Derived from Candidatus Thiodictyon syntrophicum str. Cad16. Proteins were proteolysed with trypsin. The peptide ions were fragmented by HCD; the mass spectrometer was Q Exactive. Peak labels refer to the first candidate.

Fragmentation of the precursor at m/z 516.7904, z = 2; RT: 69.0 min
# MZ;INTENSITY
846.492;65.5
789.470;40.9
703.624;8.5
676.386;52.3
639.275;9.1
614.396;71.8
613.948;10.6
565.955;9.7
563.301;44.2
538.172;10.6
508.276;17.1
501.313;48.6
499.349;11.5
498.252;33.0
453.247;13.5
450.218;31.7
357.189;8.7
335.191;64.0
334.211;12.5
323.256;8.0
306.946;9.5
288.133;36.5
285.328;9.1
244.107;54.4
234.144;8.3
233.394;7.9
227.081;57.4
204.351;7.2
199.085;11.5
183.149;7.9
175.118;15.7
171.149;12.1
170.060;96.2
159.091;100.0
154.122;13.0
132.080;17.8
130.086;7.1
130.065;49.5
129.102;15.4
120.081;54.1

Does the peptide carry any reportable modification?
No modifications to list.

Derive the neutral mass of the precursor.
1031.566 Da, calculated as (m/z − 1.00728) × 2.

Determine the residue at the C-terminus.
Lysine [K].

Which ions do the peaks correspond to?
y2+ +SK 234.144
y3+ +T 335.191
y4+ +D 450.218
y5+ +I 563.301
y6+ +L 676.386
y7+ +L 789.470
y8+ +G 846.492
b2+ +WG 244.107
b3+ +L 357.189
y1-H2O+ 129.102
y1-NH3+ 130.086
p-NH3++ 508.276
imm W 159.091

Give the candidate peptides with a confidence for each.
WGLLIDTSK (firm)

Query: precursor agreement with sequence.
That is an error of +1.1 ppm, since the calculated m/z is 516.7898.

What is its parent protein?
4Fe-4S ferredoxin (THSYN_22495, A0A2K8UCY8), residues 58 to 66.

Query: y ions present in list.
y2, y3, y4, y5, y6, y7 and y8.